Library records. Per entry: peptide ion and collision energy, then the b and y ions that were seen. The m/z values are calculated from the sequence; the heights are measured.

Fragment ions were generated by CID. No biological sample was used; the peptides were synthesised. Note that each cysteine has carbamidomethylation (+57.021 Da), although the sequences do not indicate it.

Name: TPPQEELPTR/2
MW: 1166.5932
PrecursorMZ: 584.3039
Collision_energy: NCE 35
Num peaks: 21
175.119 1 y1
199.108 7 b2
276.167 1 y2
296.160 1 b3
372.698 1 y6(2+)
373.219 15 y3
424.219 2 b4
436.727 1 y7(2+)
485.254 100 y8(2+)
486.303 12 y4
533.780 60 y9(2+)
553.262 5 b5
615.346 8 y5
682.304 5 b6
744.389 12 y6
795.388 8 b7
872.447 6 y7
892.441 1 b8
969.500 64 y8
993.489 1 b9
1066.553 1 y9

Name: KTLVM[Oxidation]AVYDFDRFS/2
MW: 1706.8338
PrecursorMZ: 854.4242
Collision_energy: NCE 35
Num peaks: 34
253.118 1 y2
343.234 3 b3
380.225 2 b7(2+)
409.219 29 y3
442.302 12 b4
475.206 1 y7(2+)
519.270 1 b9(2+)
524.246 12 y4
560.259 1 y9(2+)
589.338 5 b5
592.805 2 b10(2+)
633.777 1 y10(2+)
650.318 2 b11(2+)
660.375 9 b6
671.315 100 y5
683.311 2 y11(2+)
728.369 51 b12(2+)
739.853 3 y12(2+)
759.443 29 b7
786.342 38 y6
790.377 10 y13(2+)
801.903 85 b13(2+)
922.507 16 b8
949.405 95 y7
1037.534 59 b9
1048.473 43 y8
1119.510 59 y9
1184.602 7 b10
1266.546 49 y10
1299.629 24 b11
1365.614 21 y11
1455.730 1 b12
1478.698 13 y12
1579.746 18 y13

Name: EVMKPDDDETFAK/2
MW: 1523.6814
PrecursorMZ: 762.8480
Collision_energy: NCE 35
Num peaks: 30
218.150 1 y2
229.118 1 b2
355.671 1 y6(2+)
360.159 2 b3
365.218 1 y3
408.184 1 b7(2+)
413.185 1 y7(2+)
466.266 3 y4
488.254 2 b4
519.225 3 y9(2+)
530.219 1 b9(2+)
583.272 11 y10(2+)
595.309 7 y5
648.792 11 y11(2+)
654.277 2 b11(2+)
698.327 8 y12(2+)
700.333 4 b6
710.336 7 y6
815.360 3 b7
825.362 5 y7
930.387 3 b8
940.389 3 y8
1037.442 100 y9
1059.430 3 b9
1160.478 1 b10
1165.537 6 y10
1296.578 3 y11
1307.546 2 b11
1378.583 4 b12
1395.646 1 y12

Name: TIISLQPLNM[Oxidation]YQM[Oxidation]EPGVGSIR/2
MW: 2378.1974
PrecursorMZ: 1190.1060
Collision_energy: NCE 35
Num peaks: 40
375.235 1 y3
415.255 1 b4
432.257 11 y4
528.339 2 b5
531.325 1 y5
545.271 1 y10(2+)
588.346 3 y6
626.803 1 y11(2+)
656.398 8 b6
685.399 43 y7
700.321 1 y12(2+)
753.451 1 b7
757.342 1 y13(2+)
813.884 2 y14(2+)
814.442 12 y8
862.411 15 y15(2+)
866.535 3 b8
926.440 8 y16(2+)
961.477 13 y9
980.578 2 b9
982.982 6 y17(2+)
1026.498 17 y18(2+)
1083.040 11 y19(2+)
1089.536 10 y10
1127.613 10 b10
1139.582 2 y20(2+)
1252.599 9 y11
1290.676 3 b11
1399.634 7 y12
1418.735 3 b12
1513.677 18 y13
1565.770 7 b13
1626.761 2 y14
1694.813 20 b14
1723.814 100 y15
1791.866 1 b15
1848.887 1 b16
1851.873 11 y16
1947.955 10 b17
1964.957 1 y17

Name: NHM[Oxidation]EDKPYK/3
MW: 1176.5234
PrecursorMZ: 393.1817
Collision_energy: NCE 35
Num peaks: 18
147.113 18 y1
200.076 5 b3(2+)
204.118 21 y3(2+)
252.109 25 b2
264.597 7 b4(2+)
268.166 56 y4(2+)
310.176 19 y2
322.111 34 b5(2+)
325.679 100 y5(2+)
407.229 32 y3
463.718 79 y7(2+)
516.216 67 b8(2+)
528.187 47 b4
532.247 35 y8(2+)
535.324 20 y4
643.214 11 b5
650.351 3 y5
771.309 2 b6

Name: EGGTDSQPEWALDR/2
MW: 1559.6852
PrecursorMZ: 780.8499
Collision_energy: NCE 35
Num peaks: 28
244.093 1 b3
290.146 3 y2
345.140 1 b4
403.230 5 y3
460.167 2 b5
474.267 17 y4
547.199 1 b6
551.270 1 y9(2+)
608.783 1 y10(2+)
659.307 2 y11(2+)
660.346 10 y5
675.258 11 b7
687.818 1 y12(2+)
716.329 1 y13(2+)
772.311 2 b8
789.389 2 y6
886.442 100 y7
901.353 2 b9
1014.500 8 y8
1087.433 4 b10
1101.532 9 y9
1158.470 2 b11
1216.559 3 y10
1271.554 2 b12
1317.607 1 y11
1374.628 1 y12
1386.581 1 b13
1431.650 1 y13